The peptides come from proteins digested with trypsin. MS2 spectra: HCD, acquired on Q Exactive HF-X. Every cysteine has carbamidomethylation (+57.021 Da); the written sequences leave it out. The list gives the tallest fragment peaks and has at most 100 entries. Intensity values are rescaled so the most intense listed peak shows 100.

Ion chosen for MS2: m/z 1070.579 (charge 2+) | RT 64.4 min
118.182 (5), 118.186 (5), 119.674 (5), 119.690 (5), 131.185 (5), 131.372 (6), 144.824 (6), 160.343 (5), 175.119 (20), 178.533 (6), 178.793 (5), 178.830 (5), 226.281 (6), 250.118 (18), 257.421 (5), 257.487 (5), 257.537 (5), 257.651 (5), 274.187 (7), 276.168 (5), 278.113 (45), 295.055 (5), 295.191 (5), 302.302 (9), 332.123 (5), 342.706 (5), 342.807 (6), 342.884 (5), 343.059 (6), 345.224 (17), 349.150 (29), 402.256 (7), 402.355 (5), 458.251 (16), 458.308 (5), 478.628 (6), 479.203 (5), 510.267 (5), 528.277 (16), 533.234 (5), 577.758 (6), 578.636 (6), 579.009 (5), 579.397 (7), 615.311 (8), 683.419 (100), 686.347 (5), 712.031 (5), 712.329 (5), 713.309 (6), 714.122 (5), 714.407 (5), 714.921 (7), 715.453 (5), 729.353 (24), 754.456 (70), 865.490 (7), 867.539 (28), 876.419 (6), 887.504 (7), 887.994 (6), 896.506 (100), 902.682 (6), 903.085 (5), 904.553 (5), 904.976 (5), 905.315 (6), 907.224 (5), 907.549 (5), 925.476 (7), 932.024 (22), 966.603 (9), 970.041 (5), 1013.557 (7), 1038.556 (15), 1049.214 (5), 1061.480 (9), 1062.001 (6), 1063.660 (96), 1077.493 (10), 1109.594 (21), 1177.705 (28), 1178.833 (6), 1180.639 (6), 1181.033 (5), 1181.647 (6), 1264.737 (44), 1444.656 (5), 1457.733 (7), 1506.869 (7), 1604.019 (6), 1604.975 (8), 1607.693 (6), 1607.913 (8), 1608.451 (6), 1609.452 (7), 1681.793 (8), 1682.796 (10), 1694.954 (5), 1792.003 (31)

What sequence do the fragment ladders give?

The precursor sits at m/z 1070.579 with charge 2+, so the neutral mass is 2139.143 Da.

In the y series, reading runs from the C-terminus and begins at water plus a proton (19.018):
y1 175.119: +156.101 = R
y2 274.187: +99.068 = V
y3 345.224: +71.037 = A
y4 458.308: +113.084 = L/I
y6 683.419: +225.111 = a gap consistent with P + Q
y7 754.456: +71.037 = A
y8 867.539: +113.083 = L/I
y9 966.603: +99.064 = V
y10 1063.660: +97.057 = P
y11 1177.705: +114.045 = N
y12 1264.737: +87.032 = S
y? 1506.869: +242.132 = a gap consistent with E + L/I, or K + N
y? 1607.913: +101.044 = T
y? 1694.954: +87.041 = S
y? 1792.003: +97.049 = P
From the last y ion up to MH+: 348.15 = an unassigned stretch

From the N-terminus, the b series, with one proton (1.007) as its origin:
b2 278.113: +277.106 = a gap consistent with N + Y
b3 349.150: +71.037 = A
b5 533.234: +184.084 = a gap consistent with P + S
b? 876.419: +343.185 = an unassigned stretch
b? 1077.493: +201.074 = a gap consistent with N + S
b? 1457.733: +380.240 = an unassigned stretch

Sequence with mass gaps: <277.106>APST<242.132>SNPVLA<225.111>LAVR. I and L are not distinguished.

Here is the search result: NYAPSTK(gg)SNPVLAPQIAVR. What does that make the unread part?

277.106 Da is NY, whose residues add up to 277.106.
242.132 Da is K(gg), whose residues add up to 242.138.
225.111 Da is PQ, whose residues add up to 225.111.
Peptide mass: 2139.144 Da (calculated).

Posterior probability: 99%
Ions assigned:
175.119	y1+
250.118	a2+
274.187	y2+
278.113	b2+
332.123	b3-NH3+
345.224	y3+
349.150	b3+
458.308	y4+
528.277	int PSTK(gg)
533.234	b5+
615.311	int PSTK(gg)S
683.419	y6+
729.353	int PSTK(gg)SN
754.456	y7+
867.539	y8+
876.419	b7+
887.504	y16-H2O++
887.994	y16-NH3++
896.506	y16++
925.476	b17-NH3++
932.024	y17++
966.603	y9+
1013.557	y18++
1063.660	y10+
1077.493	b9+
1177.705	y11+
1264.737	y12+
1457.733	b13+
1506.869	y13+
1607.913	y14+
1694.954	y15+
1792.003	y16+